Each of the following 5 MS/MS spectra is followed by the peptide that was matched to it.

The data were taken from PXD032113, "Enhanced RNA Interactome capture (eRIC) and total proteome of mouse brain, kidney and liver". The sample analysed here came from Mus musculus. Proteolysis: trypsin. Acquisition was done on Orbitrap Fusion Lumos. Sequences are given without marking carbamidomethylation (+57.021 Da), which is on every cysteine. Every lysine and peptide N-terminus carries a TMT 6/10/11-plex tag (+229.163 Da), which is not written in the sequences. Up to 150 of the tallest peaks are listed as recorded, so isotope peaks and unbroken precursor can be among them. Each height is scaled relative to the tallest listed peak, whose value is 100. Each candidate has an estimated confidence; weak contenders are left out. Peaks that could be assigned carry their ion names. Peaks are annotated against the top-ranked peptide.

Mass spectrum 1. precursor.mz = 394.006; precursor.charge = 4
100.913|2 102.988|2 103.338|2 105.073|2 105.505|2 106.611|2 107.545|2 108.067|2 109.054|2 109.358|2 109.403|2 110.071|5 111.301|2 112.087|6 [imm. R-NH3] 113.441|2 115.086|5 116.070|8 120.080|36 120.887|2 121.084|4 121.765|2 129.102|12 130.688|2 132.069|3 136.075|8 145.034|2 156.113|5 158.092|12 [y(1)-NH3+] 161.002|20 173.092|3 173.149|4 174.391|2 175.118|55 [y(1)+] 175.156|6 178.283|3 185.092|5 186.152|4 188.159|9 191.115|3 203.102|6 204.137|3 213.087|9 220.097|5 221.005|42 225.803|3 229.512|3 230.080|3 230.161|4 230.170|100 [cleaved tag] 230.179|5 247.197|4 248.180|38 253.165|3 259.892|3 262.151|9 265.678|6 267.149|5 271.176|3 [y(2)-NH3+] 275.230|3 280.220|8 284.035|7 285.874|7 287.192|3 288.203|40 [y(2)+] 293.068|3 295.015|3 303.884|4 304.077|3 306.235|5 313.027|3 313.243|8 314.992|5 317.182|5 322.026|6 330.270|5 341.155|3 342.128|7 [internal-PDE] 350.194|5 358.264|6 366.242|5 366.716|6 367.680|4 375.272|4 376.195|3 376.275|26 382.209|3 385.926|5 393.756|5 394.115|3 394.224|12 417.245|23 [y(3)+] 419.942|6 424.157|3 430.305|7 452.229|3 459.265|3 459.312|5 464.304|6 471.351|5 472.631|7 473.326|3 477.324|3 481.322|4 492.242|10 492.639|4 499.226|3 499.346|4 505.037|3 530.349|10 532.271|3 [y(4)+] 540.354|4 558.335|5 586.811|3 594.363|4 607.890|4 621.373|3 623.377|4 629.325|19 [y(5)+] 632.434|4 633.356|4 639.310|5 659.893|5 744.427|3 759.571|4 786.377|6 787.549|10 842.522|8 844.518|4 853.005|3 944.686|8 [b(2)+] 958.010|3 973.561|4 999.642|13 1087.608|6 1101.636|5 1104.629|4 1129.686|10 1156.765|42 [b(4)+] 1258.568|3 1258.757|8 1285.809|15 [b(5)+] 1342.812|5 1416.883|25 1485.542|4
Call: KKPDELR
Est. probability: 99%
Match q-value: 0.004 | Source protein: Protein DEK (Dek, Q7TNV0) | Location: 105-111 | Order taken from the database: K1-K2

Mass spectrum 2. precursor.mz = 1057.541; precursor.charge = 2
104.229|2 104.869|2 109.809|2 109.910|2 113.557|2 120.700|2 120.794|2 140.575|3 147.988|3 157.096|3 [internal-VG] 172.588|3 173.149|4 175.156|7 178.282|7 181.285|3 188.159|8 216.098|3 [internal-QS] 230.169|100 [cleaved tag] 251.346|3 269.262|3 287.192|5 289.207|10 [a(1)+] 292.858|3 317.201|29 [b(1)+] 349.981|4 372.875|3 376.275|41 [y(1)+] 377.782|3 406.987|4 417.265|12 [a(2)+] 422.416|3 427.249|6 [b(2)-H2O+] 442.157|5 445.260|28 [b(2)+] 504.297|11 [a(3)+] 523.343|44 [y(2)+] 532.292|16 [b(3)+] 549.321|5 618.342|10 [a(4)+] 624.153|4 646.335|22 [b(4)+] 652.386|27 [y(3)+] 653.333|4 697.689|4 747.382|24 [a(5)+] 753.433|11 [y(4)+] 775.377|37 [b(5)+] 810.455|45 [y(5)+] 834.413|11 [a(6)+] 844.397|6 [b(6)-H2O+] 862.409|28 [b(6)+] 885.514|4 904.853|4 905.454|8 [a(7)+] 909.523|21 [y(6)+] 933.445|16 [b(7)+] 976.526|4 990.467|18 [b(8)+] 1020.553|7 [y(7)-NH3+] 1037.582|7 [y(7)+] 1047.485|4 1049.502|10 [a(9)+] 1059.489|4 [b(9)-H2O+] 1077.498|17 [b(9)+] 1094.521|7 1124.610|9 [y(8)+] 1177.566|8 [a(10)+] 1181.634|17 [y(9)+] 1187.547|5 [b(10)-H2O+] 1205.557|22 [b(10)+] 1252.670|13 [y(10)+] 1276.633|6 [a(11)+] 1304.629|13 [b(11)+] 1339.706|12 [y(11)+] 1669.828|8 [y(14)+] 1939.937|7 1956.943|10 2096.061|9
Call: SQSNESAGSQVGTEFK
Est. probability: 99%
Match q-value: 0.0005 | Source protein: E3 SUMO-protein ligase RanBP2 (Ranbp2, Q9ERU9) | Location: 1662-1677 | Order taken from the database: none

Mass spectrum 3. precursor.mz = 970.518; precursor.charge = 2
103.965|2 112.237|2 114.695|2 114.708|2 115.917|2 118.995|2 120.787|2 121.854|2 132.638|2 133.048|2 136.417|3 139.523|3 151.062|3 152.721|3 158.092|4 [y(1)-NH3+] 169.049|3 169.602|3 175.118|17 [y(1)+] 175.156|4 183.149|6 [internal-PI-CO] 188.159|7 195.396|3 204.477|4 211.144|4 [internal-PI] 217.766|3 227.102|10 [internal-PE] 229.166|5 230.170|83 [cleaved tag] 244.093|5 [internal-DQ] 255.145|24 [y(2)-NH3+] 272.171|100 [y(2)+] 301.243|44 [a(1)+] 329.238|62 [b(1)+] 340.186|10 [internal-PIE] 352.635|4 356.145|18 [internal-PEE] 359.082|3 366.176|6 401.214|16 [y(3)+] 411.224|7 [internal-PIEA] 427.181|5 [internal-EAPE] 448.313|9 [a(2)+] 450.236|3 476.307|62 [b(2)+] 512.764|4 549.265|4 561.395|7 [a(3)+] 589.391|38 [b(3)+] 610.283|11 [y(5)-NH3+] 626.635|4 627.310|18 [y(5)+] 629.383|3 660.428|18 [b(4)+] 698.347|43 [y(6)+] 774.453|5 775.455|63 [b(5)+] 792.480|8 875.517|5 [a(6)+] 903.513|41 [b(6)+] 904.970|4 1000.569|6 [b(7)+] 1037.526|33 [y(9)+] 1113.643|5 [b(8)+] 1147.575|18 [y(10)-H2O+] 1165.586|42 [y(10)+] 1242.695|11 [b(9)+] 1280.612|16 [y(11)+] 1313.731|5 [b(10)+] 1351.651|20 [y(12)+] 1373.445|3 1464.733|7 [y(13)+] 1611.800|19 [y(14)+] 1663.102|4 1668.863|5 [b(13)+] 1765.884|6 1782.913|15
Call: VFLADQPIEAPEEPR
Est. probability: 99%
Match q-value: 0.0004 | Order taken from the database: P11-E12

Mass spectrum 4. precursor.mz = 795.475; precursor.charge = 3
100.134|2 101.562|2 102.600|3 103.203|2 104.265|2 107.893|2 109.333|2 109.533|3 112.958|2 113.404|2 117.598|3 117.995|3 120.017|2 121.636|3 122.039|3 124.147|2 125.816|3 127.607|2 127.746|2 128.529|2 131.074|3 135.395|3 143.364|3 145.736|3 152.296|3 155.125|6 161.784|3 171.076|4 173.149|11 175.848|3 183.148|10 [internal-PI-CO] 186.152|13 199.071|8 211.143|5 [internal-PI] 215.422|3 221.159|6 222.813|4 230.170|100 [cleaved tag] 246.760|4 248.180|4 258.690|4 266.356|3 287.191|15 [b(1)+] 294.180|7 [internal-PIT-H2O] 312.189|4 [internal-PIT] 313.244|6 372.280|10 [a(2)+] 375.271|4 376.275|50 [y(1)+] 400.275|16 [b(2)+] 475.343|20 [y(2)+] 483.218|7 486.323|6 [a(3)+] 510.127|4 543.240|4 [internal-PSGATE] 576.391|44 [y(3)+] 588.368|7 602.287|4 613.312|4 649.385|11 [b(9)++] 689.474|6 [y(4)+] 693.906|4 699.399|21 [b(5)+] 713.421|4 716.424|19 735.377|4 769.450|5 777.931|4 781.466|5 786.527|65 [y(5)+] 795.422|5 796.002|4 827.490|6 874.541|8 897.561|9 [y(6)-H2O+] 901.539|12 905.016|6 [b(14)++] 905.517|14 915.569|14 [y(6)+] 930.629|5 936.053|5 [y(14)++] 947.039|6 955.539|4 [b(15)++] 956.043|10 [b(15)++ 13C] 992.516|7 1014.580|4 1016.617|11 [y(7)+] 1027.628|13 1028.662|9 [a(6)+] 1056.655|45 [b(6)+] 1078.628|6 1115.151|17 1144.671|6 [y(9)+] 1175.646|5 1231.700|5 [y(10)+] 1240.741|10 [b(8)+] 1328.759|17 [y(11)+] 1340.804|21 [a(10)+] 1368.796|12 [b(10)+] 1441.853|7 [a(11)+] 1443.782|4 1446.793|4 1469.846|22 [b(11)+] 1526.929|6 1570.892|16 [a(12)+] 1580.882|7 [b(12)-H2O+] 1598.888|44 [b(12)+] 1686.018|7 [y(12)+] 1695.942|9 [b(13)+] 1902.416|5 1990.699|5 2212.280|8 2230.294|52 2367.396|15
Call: GLNGQKPSGATEPITVK
Est. probability: 99%
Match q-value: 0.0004 | Source protein: ELAV-like protein 4 (Elavl4, Q61701) | Location: 197-213 | Order taken from the database: G4-Q5

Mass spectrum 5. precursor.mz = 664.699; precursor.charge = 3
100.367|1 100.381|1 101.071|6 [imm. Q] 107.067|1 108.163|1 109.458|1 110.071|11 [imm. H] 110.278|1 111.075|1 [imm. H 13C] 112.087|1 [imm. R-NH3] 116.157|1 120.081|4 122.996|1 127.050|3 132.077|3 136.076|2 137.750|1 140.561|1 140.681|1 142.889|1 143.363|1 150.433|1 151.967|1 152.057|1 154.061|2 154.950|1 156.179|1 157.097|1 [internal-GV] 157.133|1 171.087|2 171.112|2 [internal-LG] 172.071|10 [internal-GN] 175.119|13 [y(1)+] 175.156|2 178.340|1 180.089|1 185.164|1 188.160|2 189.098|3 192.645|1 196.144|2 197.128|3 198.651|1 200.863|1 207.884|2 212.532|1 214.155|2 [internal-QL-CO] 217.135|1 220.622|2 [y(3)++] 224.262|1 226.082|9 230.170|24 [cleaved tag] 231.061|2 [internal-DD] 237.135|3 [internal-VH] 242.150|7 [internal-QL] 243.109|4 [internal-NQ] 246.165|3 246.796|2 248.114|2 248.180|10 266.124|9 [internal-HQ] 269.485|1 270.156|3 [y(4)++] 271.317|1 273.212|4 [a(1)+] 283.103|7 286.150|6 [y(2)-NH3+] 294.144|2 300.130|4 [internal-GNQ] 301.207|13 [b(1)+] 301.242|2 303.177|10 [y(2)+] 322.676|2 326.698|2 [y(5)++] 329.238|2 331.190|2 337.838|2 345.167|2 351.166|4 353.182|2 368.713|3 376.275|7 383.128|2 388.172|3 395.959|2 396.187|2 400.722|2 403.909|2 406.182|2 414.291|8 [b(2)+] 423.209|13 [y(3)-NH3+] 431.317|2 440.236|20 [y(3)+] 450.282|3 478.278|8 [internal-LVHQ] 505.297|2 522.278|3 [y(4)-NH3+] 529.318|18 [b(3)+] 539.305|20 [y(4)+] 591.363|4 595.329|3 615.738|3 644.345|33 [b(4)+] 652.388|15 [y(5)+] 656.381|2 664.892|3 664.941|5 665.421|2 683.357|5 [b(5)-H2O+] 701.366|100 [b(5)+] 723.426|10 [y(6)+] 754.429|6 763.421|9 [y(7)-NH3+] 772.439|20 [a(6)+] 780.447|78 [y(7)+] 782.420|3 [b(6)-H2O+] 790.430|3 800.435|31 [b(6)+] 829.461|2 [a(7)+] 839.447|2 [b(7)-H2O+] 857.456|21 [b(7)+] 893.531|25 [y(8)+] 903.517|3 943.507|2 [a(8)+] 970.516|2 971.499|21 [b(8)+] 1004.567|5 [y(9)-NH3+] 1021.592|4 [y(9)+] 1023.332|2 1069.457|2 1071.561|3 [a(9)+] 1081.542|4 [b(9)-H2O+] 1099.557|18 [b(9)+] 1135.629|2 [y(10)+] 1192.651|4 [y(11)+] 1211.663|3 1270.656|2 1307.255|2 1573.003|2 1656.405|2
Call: ALDDGVGNQLGALVHQR
Est. probability: 99%
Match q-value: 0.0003 | Source protein: Far upstream element (FUSE) binding protein 3 (Fubp3, Q3TIX6) | Location: 59-75 | Order taken from the database: none